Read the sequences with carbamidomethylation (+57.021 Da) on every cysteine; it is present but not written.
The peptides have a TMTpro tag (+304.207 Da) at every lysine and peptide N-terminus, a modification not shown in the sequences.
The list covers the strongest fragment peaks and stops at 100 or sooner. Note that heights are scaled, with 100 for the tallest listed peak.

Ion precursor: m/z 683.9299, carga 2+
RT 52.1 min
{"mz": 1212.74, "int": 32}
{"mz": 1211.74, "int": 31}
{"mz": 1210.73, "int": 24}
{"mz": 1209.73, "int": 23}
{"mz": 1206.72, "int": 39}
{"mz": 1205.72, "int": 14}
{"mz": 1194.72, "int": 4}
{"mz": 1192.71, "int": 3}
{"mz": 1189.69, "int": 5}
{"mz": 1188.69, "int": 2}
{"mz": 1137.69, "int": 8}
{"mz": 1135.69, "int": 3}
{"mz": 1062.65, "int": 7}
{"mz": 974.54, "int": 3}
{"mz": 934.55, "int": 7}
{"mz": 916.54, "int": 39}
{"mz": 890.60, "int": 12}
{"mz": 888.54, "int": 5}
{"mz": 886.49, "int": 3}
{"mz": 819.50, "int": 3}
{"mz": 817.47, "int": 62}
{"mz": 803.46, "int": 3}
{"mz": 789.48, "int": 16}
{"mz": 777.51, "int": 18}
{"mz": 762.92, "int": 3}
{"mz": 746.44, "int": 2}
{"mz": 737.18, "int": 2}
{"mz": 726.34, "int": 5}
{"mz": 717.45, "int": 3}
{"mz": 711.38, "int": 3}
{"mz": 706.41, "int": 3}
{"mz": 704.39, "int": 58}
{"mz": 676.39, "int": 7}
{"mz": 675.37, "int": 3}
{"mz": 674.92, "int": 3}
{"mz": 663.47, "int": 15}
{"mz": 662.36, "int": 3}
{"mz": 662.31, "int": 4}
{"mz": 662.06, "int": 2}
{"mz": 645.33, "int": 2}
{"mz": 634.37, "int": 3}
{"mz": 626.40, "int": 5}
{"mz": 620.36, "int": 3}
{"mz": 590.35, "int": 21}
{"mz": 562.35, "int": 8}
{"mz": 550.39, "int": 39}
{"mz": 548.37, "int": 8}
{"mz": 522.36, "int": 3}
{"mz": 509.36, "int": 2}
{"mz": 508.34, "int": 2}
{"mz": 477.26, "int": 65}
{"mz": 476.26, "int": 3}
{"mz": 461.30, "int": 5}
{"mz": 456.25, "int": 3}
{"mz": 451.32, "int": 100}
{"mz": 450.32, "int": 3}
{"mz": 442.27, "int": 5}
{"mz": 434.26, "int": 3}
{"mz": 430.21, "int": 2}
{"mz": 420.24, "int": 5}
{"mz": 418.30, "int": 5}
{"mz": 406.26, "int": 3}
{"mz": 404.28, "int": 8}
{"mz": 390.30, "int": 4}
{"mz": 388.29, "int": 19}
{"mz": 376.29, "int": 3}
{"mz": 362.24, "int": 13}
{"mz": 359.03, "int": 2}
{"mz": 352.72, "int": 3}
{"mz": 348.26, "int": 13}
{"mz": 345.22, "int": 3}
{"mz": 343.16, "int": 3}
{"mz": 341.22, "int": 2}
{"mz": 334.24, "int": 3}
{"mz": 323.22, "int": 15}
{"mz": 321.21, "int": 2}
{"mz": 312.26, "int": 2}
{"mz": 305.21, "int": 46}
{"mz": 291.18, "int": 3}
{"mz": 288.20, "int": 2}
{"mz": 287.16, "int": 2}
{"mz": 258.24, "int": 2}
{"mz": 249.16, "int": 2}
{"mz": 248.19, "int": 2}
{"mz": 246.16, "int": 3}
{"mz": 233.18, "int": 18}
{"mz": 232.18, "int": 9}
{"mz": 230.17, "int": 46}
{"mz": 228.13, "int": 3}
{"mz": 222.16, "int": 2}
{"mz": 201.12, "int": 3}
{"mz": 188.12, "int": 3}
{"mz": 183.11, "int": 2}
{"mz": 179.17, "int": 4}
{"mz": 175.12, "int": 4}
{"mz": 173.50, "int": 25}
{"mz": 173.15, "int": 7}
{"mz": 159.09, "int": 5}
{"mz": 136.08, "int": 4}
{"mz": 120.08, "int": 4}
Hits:
1. GDINLVK 98%
Mods: only the fixed ones | Formula: C49[13C]14H109N11[15N]4O17 | Theoretical neutral mass: 1365.8477 Da | Error: -1.8 ppm | Bond coverage: 6 of 6
Ions assigned:
228.13,int IN
305.21,cleaved tag
334.24,a1
341.22,int INL
343.16,int DIN
362.24,b1
451.32,y1
456.25,int DINL
477.26,b2
550.39,y2
562.35,a3
590.35,b3
663.47,y3
674.92,precursor-H2O++
676.39,a4
704.39,b4
777.51,y4
789.48,a5
817.47,b5
888.54,a6
890.60,y5
916.54,b6

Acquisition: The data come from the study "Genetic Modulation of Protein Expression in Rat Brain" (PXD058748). Species sampled: Rattus norvegicus. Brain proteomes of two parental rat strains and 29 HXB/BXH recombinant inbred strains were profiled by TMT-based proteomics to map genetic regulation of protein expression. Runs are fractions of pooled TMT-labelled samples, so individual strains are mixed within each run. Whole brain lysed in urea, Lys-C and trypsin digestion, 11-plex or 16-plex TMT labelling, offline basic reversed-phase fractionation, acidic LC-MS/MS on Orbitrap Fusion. Experimental condition: material: whole brain. Enzymatic digestion was performed using trypsin. MS2 spectra: HCD, acquired on Orbitrap Fusion.